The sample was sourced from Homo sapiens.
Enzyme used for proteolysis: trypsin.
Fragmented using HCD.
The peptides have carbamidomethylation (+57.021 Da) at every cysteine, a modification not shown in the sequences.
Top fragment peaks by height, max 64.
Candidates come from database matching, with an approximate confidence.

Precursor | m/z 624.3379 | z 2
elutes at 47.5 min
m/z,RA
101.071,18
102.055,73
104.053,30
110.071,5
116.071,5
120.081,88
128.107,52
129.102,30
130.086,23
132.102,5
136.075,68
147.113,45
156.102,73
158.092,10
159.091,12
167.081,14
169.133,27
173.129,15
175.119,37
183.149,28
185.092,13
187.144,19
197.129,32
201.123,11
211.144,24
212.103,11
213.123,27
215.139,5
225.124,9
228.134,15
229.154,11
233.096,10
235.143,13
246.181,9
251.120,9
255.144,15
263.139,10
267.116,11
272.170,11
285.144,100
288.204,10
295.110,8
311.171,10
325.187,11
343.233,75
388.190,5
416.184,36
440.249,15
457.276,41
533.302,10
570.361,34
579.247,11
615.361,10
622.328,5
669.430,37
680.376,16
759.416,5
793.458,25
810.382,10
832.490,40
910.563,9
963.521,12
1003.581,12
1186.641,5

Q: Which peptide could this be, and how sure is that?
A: [Acetyl]-LEMYVLNPVK [almost certain]

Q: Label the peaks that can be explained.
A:
102.055	Imm-E
104.053	Imm-M
128.107	a1
129.102	y1-H2O
130.086	y1-NH3
136.075	Imm-Y
147.113	y1
156.102	b1
169.133	internal PV-CO
197.129	internal PV
212.103	internal NP
228.134	internal LN
229.154	y2-NH3
235.143	internal YV-CO
246.181	y2
263.139	internal YV
267.116	internal MY-CO
285.144	b2
295.110	internal MY
311.171	internal NPV
325.187	internal LNP
343.233	y3
388.190	a3
416.184	b3
440.249	y4-NH3
457.276	y4
570.361	y5
579.247	b4
669.430	y6
832.490	y7

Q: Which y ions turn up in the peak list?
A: y1, y2, y3, y4, y5, y6 and y7.